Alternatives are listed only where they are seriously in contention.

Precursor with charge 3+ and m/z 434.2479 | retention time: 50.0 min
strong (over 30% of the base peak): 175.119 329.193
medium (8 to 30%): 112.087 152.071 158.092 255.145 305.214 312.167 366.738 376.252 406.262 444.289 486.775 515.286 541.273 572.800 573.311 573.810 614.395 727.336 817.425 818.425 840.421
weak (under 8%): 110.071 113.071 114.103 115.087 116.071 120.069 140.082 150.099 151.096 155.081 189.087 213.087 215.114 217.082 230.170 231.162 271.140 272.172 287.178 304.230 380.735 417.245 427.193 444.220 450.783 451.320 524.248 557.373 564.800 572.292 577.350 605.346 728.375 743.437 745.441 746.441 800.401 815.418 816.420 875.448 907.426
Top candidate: (tmtpro)-RLGEPDGPR
How sure: very high
Competing matches: none close
Precursor mass error: -0.1 ppm; Backbone bonds with an ion: 7 of 8; Protein match: Obscurin (OBSCN, Q5VST9); Taxon: Homo sapiens; Precursor neutral mass: 1299.722 Da
Fragment ions:
112.087	immonium R-NH3
155.081	GP internal
158.092	y1-NH3
175.119	y1
213.087	PD internal
231.162	b1 2+
255.145	y2-NH3
271.140	y5 2+
272.172	y2
305.214	whole tag
312.167	y3-NH3
329.193	y3
380.735	b4 2+
427.193	y4-NH3
444.220	y4
486.775	b6 2+
515.286	b7 2+
524.248	y5-NH3
541.273	y5
557.373	b2-NH3
614.395	b3-NH3
727.336	y7
743.437	b4-NH3
840.421	y8

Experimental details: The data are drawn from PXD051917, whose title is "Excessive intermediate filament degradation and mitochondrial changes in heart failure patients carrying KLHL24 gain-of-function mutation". The origin of the sample is Homo sapiens. Peptides were generated by digestion with trypsin. Which instrument and fragmentation? Orbitrap Exploris 480 and HCD.